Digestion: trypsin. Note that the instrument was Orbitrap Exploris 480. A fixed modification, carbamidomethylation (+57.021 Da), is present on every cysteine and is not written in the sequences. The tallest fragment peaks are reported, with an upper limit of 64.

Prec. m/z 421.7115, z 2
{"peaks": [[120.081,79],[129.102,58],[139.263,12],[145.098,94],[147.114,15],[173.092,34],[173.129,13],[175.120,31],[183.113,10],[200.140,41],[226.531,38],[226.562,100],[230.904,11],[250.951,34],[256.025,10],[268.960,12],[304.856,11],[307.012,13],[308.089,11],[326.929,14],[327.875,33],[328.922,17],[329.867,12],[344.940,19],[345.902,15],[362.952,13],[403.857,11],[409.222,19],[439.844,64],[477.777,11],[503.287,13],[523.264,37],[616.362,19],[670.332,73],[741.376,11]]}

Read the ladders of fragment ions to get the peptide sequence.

The precursor at m/z 421.7115, charge 2+, has a neutral mass of 841.408 Da.

y series | from C-terminus | start H2O + H+ (19.018):
y1 175.120: +156.102 = R
y3 409.222: +234.102 = tentatively A + Y, or F + S, or H + P, order unknown
y4 523.264: +114.042 = N
y5 670.332: +147.068 = F
y6 741.376: +71.044 = A
From the last y ion up to MH+: 101.04 = T

Partial sequence: TAFN[gap 234.102]R.

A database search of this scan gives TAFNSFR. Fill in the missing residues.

SF weighs 234.100, for the gap of 234.102.
The peptide's calculated mass is 841.408 Da.

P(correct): 99%
Peak labels:
- 120.081: imm F
- 145.098: a2+
- 173.092: b2+
- 175.120: y1+
- 409.222: y3+
- 523.264: y4+
- 670.332: y5+
- 741.376: y6+